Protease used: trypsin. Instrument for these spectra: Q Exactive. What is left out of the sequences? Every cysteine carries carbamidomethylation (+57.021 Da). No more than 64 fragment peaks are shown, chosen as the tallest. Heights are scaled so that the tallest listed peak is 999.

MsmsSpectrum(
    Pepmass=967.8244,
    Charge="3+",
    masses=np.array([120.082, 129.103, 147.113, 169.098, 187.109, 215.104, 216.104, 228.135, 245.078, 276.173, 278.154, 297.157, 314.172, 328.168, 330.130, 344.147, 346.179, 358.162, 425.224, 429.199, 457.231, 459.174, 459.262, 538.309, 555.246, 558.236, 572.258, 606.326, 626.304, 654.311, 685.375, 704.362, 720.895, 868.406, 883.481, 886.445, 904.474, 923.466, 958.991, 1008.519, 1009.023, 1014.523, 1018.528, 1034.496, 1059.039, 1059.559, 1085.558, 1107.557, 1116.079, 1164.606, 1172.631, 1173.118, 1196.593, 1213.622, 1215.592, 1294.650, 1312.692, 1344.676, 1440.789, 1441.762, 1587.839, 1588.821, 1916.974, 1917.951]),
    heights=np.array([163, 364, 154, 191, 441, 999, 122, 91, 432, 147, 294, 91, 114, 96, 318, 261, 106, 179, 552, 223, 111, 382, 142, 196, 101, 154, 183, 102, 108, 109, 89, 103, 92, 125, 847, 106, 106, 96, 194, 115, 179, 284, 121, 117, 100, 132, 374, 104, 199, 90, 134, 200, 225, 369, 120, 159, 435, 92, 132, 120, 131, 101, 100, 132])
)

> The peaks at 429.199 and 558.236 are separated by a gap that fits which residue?
It works out to 129.037, which fits glutamate (E) (residue mass 129.043).

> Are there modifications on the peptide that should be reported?
No, there is none to report.

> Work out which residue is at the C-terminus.
K, lysine.

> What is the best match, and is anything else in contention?
1. VDVDELNTVAEEFKVQAMPTFIFMK - 99%

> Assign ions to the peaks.
147.11 [y(1)], 278.15 [y(2)], 425.22 [y(3)], 538.31 [y(4)], 685.38 [y(5)], 883.48 [y(7)], 1014.52 [y(8)], 1085.56 [y(9)], 1213.62 [y(10)], 1312.69 [y(11)], 1440.79 [y(12)], 720.90 [y(12)++], 1587.84 [y(13)], 923.47 [y(15)++], 1916.97 [y(16)], 958.99 [y(16)++], 1008.52 [y(17)++], 1059.04 [y(18)++], 1116.08 [y(19)++], 1172.63 [y(20)++], 1294.65 [y(22)++], 215.10 [b(2)], 314.17 [b(3)], 429.20 [b(4)], 558.24 [b(5)], 129.10 [y(1)-H2O], 1196.59 [y(10)-NH3], 1107.56 [y(19)-NH3++], 868.41 [b(8)-H2O], 187.11 [a(2)], 228.14 [int LN], 245.08 [int DE], 276.17 [int FK], 328.17 [int PTF-H2O], 330.13 [int DVD], 344.15 [int VDE], 346.18 [int PTF], 358.16 [int DEL], 457.23 [int VDEL], 459.17 [int DVDE], 459.26 [int PTFI], 120.08 [immonium F], 1009.02 [y(17)++ isotope]

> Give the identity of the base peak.
The ion b(2) accounts for m/z 215.104: the first 2 residues (VD), charge 1+.